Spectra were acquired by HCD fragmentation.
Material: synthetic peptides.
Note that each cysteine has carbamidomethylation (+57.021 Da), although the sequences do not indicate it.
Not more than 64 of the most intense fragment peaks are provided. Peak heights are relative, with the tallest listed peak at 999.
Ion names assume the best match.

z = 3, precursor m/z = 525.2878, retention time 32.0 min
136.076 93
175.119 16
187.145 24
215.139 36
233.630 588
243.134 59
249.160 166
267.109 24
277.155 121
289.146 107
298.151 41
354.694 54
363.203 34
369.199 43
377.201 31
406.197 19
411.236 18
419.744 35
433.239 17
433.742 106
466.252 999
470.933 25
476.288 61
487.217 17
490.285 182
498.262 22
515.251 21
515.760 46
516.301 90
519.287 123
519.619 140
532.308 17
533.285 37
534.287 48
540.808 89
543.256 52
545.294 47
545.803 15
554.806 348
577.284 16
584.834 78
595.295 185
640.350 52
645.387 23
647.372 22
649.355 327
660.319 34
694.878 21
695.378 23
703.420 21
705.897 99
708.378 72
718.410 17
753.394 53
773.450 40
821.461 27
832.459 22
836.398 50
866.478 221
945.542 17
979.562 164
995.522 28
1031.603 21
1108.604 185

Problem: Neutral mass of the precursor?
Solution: Take the m/z, subtract 1.00728, multiply what remains by 3, and you get 1572.842 Da.

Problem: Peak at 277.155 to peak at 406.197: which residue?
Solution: The gap amounts to 129.042; the matching residue is glutamate (E) at residue mass 129.043.

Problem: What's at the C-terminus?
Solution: R, that is, arginine.

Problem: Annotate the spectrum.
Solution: 136.08 (Imm-Y); 175.12 (y1); 215.14 (int(LE-CO)); 233.63 (y4++); 243.13 (int(LE)); 249.16 (a2); 267.11 (int(EH)); 277.16 (b2); 289.15 (y5-H2O++); 298.15 (y5++); 354.69 (y6++); 369.20 (y3); 377.20 (b6++); 406.20 (b3); 411.24 (y7++); 433.24 (y11+++); 433.74 (b7++); 466.25 (y4); 470.93 (y12+++); 490.29 (b8++); 516.30 (y9++); 519.29 (prec-H2O+++); 519.62 (prec-H2O+++ isotope); 543.26 (b4); 545.80 (b9-H2O++); 554.81 (b9++); 577.28 (y5-H2O); 584.83 (y10++); 595.30 (y5); 640.35 (y11-H2O++); 649.36 (y11++); 705.90 (y12++); 708.38 (y6); 753.39 (b6); 821.46 (y7); 866.48 (b7); 979.56 (b8); 1031.60 (y9); 1108.60 (b9)

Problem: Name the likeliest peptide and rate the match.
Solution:
1. YLEHPLLLEPGHR (99%)